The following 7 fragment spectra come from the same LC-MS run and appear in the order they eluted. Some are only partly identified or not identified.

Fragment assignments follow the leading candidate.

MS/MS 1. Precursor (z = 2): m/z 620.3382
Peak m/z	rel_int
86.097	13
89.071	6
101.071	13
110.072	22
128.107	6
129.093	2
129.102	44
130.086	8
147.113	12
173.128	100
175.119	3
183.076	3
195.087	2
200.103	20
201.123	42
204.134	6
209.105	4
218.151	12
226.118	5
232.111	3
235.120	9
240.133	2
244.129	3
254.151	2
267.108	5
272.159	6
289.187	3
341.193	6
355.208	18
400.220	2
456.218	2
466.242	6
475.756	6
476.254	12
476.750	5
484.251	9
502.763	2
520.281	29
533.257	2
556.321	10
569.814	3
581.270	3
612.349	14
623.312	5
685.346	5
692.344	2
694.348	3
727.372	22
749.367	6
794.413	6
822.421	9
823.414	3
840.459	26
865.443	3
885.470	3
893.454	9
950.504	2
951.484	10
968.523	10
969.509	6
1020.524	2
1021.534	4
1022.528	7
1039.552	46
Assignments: y1 +K at 147.113 | y2 +A at 218.151 | y3 +H at 355.208 | y4 +E at 484.251 | y5 +K at 612.349 | y6 +D at 727.372 | y7 +L at 840.459 | y8 +Q at 968.523 | y9 +A at 1039.552 | y9^2 at 520.281 | y10^2 +V at 569.814 | b2 +TV at 201.123 | b3 +A at 272.159 | b4 +Q at 400.220 | b8 at 885.470 | b9 +H at 1022.528 | y1-18 at 129.102 | y1-17 at 130.086 | y4-18 at 466.242 | y8-18 at 950.504 | y8-17 at 951.484 | y8-18^2 at 475.756 | y8-17^2 at 476.254 | y9-18 at 1021.534 | b3-18 at 254.151 | b9-18^2 at 502.763 | a2 at 173.128 | int. AQ at 200.103 | int. HA at 209.105 | int. DK at 244.129 | int. EH at 267.108 | imm L/I at 86.097 | imm Q at 101.071 | imm H at 110.072
Interpretation: TVAQLDKEHAK 0.99

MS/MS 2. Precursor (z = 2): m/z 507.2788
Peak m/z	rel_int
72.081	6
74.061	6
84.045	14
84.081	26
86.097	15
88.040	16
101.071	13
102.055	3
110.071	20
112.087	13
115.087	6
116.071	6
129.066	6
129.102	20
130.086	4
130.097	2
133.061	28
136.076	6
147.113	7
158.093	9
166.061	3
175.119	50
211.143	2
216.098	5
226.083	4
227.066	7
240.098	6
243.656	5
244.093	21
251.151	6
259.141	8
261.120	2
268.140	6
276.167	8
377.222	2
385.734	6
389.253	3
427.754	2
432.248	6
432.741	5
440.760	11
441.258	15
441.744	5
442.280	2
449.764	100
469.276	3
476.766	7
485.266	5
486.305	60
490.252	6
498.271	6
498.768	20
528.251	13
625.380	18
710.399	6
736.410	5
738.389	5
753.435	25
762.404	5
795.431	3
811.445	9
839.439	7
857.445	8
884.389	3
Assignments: y1 +R at 175.119 | y2 +T at 276.167 | y3 +L at 389.253 | y4 +P at 486.305 | y4^2 at 243.656 | y6^2 +QR at 385.734 | y7^2 +Q at 449.764 | b2 +DQ at 244.093 | b4 +QR at 528.251 | b6 +PL at 738.389 | b7 +T at 839.439 | y1-17 at 158.093 | y2-17 at 259.141 | y4-17 at 469.276 | y5-17 at 625.380 | y6-17 at 753.435 | y6-17^2 at 377.222 | y7-18^2 at 440.760 | y7-17^2 at 441.258 | b2-18 at 226.083 | b2-17 at 227.066 | a1 at 88.040 | a2 at 216.098 | a6 at 710.399 | a7 at 811.445 | p-18^2 at 498.271 | p-17^2 at 498.768 | int. PL at 211.143 | imm T at 74.061 | imm Q-17 at 84.045 | imm L/I at 86.097 | imm Q at 101.071 | imm R-17 at 112.087
Interpretation: DQQRPLTR 0.99

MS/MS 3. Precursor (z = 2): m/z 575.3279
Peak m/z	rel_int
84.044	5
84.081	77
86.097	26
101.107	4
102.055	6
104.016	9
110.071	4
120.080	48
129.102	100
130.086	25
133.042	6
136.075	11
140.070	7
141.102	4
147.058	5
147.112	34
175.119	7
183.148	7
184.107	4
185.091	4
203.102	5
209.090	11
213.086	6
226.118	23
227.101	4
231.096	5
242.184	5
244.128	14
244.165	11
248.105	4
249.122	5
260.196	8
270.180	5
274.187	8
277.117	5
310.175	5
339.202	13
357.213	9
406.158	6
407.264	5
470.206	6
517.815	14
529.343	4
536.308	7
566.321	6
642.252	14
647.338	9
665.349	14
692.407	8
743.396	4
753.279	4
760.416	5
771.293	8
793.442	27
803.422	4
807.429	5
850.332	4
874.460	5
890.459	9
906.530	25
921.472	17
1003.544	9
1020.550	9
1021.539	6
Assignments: no assignments
Interpretation: unassigned

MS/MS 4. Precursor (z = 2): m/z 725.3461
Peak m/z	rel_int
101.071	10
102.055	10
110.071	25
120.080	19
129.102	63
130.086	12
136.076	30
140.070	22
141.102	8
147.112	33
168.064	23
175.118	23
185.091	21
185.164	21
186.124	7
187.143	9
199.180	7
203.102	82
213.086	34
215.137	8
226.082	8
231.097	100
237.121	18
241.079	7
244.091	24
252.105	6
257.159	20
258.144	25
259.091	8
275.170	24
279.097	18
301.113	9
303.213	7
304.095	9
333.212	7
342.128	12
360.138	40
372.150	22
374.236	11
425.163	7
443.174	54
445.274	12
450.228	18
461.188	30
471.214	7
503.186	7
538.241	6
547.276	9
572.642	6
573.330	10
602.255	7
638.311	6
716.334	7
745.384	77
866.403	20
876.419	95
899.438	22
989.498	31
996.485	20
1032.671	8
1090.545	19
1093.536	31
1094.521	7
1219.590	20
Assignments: y1 +K at 147.112 | y2 +Q at 275.170 | y3 +V at 374.236 | y4 +A at 445.274 | y5 +Q at 573.330 | y7 +GD at 745.384 | y8 +M at 876.419 | y9 +I at 989.498 | y10 +T at 1090.545 | y11 +E at 1219.590 | b2 +TE at 231.097 | b3 +E at 360.138 | b4 +T at 461.188 | y1-18 at 129.102 | y1-17 at 130.086 | y2-18 at 257.159 | y2-17 at 258.144 | b2-18 at 213.086 | b3-18 at 342.128 | b4-18 at 443.174 | a2 at 203.102 | p-18^2 at 716.334 | int. TI-28 at 187.143 | int. TI at 215.137 | int. EE-18 at 241.079 | int. DQ at 244.091 | int. EE at 259.091 | int. GDQ at 301.113 | int. MGD at 304.095 | int. GDQA at 372.150 | imm Q at 101.071 | imm E at 102.055
Interpretation: TEETIMGDQAVQK 0.99

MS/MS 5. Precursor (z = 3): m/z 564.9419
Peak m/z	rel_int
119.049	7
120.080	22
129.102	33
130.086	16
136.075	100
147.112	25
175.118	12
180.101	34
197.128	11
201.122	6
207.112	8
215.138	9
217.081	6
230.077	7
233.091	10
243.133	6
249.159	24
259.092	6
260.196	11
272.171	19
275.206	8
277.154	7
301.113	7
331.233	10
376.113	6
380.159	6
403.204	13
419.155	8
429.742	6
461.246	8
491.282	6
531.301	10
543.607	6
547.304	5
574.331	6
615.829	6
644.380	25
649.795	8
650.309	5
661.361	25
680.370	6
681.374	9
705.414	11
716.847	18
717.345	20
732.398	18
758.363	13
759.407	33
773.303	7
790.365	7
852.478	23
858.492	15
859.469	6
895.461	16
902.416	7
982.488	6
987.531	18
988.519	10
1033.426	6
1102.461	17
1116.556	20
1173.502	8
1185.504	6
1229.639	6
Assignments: y1 +R at 175.118 | y3 +NN at 403.204 | y4 +K at 531.301 | y5 +L at 644.380 | y6 +D at 759.407 | y7^2 +V at 429.742 | y8 +E at 987.531 | y9 +E at 1116.556 | y10 +L at 1229.639 | b3-17 at 376.113 | int. NDA at 301.113 | imm Y at 136.075
Interpretation: YNDALEEVDLKNNR 0.99

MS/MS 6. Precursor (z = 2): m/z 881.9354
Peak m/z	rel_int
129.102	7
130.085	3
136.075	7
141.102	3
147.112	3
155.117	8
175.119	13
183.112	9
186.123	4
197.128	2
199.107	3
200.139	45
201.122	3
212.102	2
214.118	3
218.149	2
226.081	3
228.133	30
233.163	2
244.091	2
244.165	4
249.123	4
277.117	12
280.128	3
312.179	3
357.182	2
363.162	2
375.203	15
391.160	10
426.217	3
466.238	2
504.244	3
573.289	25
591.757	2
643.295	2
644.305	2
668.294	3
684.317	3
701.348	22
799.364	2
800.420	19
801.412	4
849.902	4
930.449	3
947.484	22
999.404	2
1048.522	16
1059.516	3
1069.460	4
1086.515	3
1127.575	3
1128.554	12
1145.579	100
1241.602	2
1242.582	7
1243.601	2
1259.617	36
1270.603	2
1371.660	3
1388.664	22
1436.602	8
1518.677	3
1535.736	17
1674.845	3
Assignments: y1 +R at 175.119 | y2 +H at 312.179 | y3 +N at 426.217 | y4 +F at 573.289 | y5 +Q at 701.348 | y6 +V at 800.420 | y7 +F at 947.484 | y8 +T at 1048.522 | y9 +P at 1145.579 | y10 +N at 1259.617 | y11 +E at 1388.664 | y12 +F at 1535.736 | b2 +NI at 228.133 | b3 +F at 375.203 | b4 +E at 504.244 | y5-17 at 684.317 | y7-17 at 930.449 | y9-18 at 1127.575 | y9-17 at 1128.554 | y10-18 at 1241.602 | y10-17 at 1242.582 | y11-17 at 1371.660 | b7-17 at 799.364 | a2 at 200.139 | int. PT at 199.107 | int. NP at 212.102 | int. EN-18 at 226.081 | int. EN at 244.091 | int. TF at 249.123 | int. FE at 277.117 | int. FEN at 391.160
Interpretation: NIFENPTFVQFNHR 0.99

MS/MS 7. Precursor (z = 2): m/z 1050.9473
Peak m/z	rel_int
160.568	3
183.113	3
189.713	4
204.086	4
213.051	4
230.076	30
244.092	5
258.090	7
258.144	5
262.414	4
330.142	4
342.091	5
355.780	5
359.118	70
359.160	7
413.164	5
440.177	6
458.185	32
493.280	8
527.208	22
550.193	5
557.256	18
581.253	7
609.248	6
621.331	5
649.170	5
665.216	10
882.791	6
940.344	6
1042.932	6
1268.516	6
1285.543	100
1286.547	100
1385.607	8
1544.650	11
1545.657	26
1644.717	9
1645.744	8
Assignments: y4 at 493.280 | y5 +Q at 621.331 | y10 at 1285.543 | y12 +C(+57.02)V at 1544.650 | b2 +DN at 230.076 | b3 +E at 359.118 | b4 +V at 458.185 | b5 +V at 557.256 | y2-17 at 258.144 | y10-17 at 1268.516 | b2-17 at 213.051 | b3-17 at 342.091 | b4-18 at 440.177 | int. NE at 244.092 | int. PC(+57.02) at 258.090 | int. PC(+57.02)YE at 550.193 | int. PC(+57.02)YED at 665.216 | y10 iso1 at 1286.547
Interpretation: DNEVVC(+57.02)VPC(+57.02)YEDQFAQK 0.90

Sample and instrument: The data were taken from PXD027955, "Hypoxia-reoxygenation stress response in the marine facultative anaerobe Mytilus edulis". In terms of species, the sample is from Mytilus edulis. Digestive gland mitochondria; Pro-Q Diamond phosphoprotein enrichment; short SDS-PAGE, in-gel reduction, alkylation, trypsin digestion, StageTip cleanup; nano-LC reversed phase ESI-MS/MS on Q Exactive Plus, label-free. Conditions of this sample: material: digestive gland mitochondria; extract: phosphoprotein enrichment; treatment: hypoxia-reoxygenation (10 min anoxia, 15 min reoxygenation). Proteins were digested with trypsin.